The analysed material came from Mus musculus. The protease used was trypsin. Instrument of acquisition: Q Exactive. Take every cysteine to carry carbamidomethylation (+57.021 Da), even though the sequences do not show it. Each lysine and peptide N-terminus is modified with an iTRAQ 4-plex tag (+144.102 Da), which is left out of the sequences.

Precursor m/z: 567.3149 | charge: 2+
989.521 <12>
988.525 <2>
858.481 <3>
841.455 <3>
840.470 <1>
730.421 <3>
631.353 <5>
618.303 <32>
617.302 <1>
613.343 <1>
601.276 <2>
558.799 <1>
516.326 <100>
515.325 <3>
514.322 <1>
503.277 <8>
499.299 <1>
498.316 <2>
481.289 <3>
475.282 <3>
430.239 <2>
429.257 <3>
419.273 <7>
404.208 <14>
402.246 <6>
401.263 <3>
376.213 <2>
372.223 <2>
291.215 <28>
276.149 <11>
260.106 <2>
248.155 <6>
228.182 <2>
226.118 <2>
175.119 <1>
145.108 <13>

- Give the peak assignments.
  291.215 → y1
419.273 → y2
516.326 → y3
631.353 → y4
730.421 → y5
858.481 → y6
276.149 → b1
404.208 → b2
503.277 → b3
618.303 → b4
401.263 → y2-18
402.246 → y2-17
498.316 → y3-18
499.299 → y3-17
613.343 → y4-18
840.470 → y6-18
841.455 → y6-17
601.276 → b4-17
248.155 → a1
376.213 → a2
475.282 → a3
558.799 → p-17(2+)
226.118 → internal PQ
145.108 → intact tag

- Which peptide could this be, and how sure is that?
  1. MQVDPQK (prob. 99%)

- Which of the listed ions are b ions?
  b1, b2, b3 and b4.

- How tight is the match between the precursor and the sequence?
  The computed m/z is 567.3150; the error is therefore -0.1 ppm.

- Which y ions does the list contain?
  y1, y2, y3, y4, y5 and y6.

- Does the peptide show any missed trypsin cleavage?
  No.